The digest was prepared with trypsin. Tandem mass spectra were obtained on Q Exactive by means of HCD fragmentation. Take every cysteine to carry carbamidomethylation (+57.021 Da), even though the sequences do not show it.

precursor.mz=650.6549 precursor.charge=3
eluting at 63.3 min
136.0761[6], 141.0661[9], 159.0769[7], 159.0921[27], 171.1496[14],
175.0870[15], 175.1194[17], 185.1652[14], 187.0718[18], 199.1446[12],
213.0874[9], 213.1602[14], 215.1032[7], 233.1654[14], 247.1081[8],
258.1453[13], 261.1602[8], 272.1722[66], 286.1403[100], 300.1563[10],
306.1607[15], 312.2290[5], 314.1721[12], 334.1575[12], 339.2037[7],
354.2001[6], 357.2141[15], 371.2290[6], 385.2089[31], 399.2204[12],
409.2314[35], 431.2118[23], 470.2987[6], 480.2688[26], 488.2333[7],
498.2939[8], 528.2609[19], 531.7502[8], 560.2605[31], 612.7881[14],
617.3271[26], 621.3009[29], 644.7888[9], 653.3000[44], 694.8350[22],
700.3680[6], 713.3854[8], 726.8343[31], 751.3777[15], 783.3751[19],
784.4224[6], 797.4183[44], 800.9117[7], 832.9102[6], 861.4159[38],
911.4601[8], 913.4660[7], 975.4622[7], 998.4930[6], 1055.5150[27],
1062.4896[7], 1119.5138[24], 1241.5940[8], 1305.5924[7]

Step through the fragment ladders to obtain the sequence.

Precursor at m/z 650.6549 and 3+, hence neutral mass 1948.943 Da.

Reading from the C-terminal end, the y series starts at water plus a proton (19.018):
y1 175.1194: +156.1016 = R
y2 272.1722: +97.0528 = P
y3 409.2314: +137.0592 = H
y4 480.2688: +71.0374 = A
y5 617.3271: +137.0583 = H
y7 861.4159: +244.0888 = a gap that could be D + E, or M(+15.99) + P
y8 975.4622: +114.0463 = N
y9 1062.4896: +87.0274 = S
y10 1119.5138: +57.0242 = G
y11 1305.5924: +186.0786 = W
Last y -> MH+ (whole peptide): 644.36 = an open gap

b series | from N-terminus | start H+ (1.007):
b? 187.0718: +186.0645 = a gap that could be W, or A + D, or E + G
b? 286.1403: +99.0685 = V
b? 385.2089: +99.0686 = V
b? 498.2939: +113.0850 = L/I

Between the cleavages of b 498.2939 and y 1305.5924, by the precursor mass: 147.07 = F

Putting the steps together: {186.0645}VVLFWGSN{244.0888}HAHPR. This is not a full sequence. L is written for L/I.

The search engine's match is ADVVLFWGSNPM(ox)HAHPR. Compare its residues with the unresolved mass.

186.0645: AD, 186.064 by calculation
244.0888: PM(ox), 244.088 by calculation
Its calculated mass is 1948.937 Da, and the precursor gives 1948.943.

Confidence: 99%
Ions assigned:
a2 159.08
W immonium 159.09
int VV-28 171.15
y1 175.12
int VL-28 185.17
b2 187.07
int VV 199.14
int VL 213.16
int DV 215.10
int LF-28 233.17
a3 258.15
int LF 261.16
y2 272.17
b3 286.14
int FW-28 306.16
int VVL 312.23
int DVV 314.17
int FW 334.16
a4 357.21
b4 385.21
y3 409.23
y7^2 431.21
a5 470.30
y4 480.27
y8^2 488.23
b5 498.29
y10-64^2 528.26
y9^2 531.75
y10^2 560.26
y5 617.33
y11-64^2 621.30
y11-17^2 644.79
y11^2 653.30
y12-64^2 694.84
y6-64 700.37
y12^2 726.83
y13-64^2 751.38
y13^2 783.38
y7-64 797.42
y14-64^2 800.91
y14^2 832.91
y7 861.42
y8-64 911.46
y8 975.46
y9-64 998.49
y10-64 1055.52
y9 1062.49
y10 1119.51
y11-64 1241.59
y11 1305.59